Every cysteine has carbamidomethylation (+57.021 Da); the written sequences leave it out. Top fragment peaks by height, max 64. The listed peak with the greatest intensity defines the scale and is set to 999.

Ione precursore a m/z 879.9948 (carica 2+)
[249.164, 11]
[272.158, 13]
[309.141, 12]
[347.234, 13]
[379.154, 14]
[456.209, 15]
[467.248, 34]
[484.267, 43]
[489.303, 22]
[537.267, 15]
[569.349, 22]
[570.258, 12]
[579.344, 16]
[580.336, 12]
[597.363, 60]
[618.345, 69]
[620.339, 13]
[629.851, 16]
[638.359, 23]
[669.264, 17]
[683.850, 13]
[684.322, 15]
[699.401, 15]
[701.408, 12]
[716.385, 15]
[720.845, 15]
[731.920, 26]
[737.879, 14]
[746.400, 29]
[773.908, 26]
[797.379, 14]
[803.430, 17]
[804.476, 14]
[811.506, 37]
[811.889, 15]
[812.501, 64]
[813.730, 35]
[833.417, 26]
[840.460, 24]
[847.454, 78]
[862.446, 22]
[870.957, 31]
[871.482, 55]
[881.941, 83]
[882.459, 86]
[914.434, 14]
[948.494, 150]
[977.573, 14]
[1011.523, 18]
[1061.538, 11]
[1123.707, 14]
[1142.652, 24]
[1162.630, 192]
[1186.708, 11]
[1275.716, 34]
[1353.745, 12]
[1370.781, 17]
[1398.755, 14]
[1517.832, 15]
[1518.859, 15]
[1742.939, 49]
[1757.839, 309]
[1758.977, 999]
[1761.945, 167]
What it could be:
1) LQELLK[hydroxyisobutyryl]TTQEQLTK (probable, 90%)
Molecular formula: C77H135N19O27 | Calculated monoisotopic mass: 1757.9775 Da | Mass error: -1.4 ppm | Explained intensity: 58% | Bonds covered: 9 of 13 | From protein: Ribosome-binding protein 1 (Rrbp1, Q99PL5) | Residues: 1565-1578 | Species: Mus musculus | Precursor neutral mass: 1757.975 Da | Residues the ladder does not order: L1-Q2, E3-L4, L12-K14
What each peak is:
parent 1758.98
y9 1162.63
y8 948.49
y7 847.45
y5 618.35
b5 597.36
parent-NH3++ 871.48
b4 484.27
b6 811.51
y10 1275.72
b4-NH3 467.25
y6 746.40
y10++ 638.36
y4 489.30
y11-H2O 1370.78
b5-H2O 579.34
y10-NH3++ 629.85
y12 1517.83
b11 1398.76
b5-NH3 580.34

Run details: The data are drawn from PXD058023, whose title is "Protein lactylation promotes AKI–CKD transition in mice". The sample originates from Mus musculus. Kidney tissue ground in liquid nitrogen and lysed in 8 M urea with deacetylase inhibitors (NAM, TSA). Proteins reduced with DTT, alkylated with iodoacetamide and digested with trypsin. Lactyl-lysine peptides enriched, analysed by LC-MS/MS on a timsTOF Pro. Sample details: material: kidney. Proteins were digested with trypsin. Instrument used: timsTOF Pro. Fragment m/z values are singly charged equivalents where a charge could be assigned, and as recorded otherwise.